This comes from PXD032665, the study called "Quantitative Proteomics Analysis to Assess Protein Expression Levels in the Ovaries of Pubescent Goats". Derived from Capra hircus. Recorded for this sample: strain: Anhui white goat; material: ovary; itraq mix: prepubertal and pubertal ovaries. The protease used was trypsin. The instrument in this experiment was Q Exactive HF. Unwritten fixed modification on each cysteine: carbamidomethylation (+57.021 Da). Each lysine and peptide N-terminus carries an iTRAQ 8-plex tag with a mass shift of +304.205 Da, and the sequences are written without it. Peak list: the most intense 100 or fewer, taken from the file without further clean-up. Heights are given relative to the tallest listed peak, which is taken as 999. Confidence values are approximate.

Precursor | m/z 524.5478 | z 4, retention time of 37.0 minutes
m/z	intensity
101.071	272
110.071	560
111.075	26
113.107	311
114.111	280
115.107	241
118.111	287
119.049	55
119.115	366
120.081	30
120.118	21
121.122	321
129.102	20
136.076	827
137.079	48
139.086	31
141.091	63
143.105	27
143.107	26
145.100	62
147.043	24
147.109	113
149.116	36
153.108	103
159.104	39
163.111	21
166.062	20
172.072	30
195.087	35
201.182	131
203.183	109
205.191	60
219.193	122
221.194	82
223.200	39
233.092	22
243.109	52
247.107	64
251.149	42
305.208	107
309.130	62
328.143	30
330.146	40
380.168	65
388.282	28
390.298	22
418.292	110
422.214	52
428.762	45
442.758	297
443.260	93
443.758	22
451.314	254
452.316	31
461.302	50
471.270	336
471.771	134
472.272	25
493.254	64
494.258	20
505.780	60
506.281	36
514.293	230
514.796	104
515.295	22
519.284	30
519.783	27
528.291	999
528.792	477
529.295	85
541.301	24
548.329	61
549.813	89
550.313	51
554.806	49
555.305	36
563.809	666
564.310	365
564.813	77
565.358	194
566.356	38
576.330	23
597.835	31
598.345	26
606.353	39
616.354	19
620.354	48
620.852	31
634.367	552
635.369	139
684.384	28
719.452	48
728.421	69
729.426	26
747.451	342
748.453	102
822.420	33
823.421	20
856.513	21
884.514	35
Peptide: LTDIHGNALQYNK 0.99
Mods: only the fixed ones | Calculated mass: 2094.1683 Da | Error: -3.0 ppm | Order not fixed by the main ion series: T2-D3
Assignments:
mz,ion
451.314,y1
565.358,y2
728.421,y3
418.292,b1
634.367,b3
747.451,b4
884.514,b5
442.758,b5++
471.270,b6++
528.291,b7++
563.809,b8++
620.354,b9++
684.384,b10++
548.329,y2-NH3
616.354,b3-H2O
519.284,b7-H2O++
554.806,b8-H2O++
390.298,a1
719.452,a4
856.513,a5
172.072,int(GN)
195.087,int(HG)
243.109,int(GNA)
251.149,int(IH)
309.130,int(HGN)
380.168,int(HGNA)
422.214,int(IHGN)
101.071,immonium Q
110.071,immonium H
136.076,immonium Y
113.107,tag reporter
114.111,tag reporter
115.107,tag reporter
118.111,tag reporter
119.115,tag reporter
120.118,tag reporter
121.122,tag reporter
111.075,immonium H M+1
137.079,immonium Y M+1
443.260,b5++ M+1
443.758,b5++ M+2
452.316,y1 M+1
471.771,b6++ M+1
472.272,b6++ M+2
519.783,b7-H2O++ M+1
528.792,b7++ M+1
529.295,b7++ M+2
555.305,b8-H2O++ M+1
564.310,b8++ M+1
564.813,b8++ M+2
566.356,y2 M+1
620.852,b9++ M+1
635.369,b3 M+1
729.426,y3 M+1
748.453,b4 M+1